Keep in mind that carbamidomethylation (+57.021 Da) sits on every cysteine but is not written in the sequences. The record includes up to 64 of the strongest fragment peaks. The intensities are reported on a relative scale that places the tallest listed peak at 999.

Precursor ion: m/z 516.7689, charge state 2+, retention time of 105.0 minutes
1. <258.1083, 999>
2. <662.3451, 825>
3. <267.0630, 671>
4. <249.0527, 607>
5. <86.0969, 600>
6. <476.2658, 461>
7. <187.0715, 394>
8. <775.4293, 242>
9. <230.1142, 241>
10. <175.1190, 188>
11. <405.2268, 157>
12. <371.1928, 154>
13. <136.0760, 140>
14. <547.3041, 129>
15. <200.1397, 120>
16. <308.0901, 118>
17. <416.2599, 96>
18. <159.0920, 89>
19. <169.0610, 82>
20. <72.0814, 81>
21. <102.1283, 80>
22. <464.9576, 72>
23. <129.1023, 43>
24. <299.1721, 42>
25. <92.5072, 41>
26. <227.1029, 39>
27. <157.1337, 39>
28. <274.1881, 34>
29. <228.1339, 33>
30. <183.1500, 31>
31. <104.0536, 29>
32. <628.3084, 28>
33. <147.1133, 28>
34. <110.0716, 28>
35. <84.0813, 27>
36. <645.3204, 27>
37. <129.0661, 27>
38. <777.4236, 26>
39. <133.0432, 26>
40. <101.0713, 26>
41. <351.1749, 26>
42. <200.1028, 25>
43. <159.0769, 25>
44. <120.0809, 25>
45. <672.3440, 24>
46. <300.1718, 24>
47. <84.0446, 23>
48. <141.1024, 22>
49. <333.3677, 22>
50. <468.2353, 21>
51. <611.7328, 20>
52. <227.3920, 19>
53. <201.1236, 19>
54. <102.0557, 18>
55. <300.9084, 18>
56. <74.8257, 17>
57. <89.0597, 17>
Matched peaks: 175.1190 is y1 | 274.1881 is y2 | 405.2268 is y3 | 476.2658 is y4 | 662.3451 is y5 | 775.4293 is y6 | 187.0715 is b2 | 258.1083 is b3 | 371.1928 is b4 | 628.3084 is b6 | 645.3204 is y5-17 | 169.0610 is b2-18 | 159.0769 is a2 | 230.1142 is a3 | 300.1718 is internal LW | 72.0814 is Imm-V | 86.0969 is Imm-L/I | 104.0536 is Imm-M | 159.0920 is Imm-W
Putative IDs: {"[+27.9949]-SAALWAMVR": 0.90}
PTMs: formylation on the N-terminus; Monoisotopic mass: 1031.5222 Da; Measured neutral mass: 1031.523 Da

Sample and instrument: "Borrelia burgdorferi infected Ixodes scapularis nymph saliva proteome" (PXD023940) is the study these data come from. Conditions of this sample: organism: Ixodes scapularis; material: saliva. Proteins were cut into peptides with trypsin. What were the spectra measured on? Q Exactive.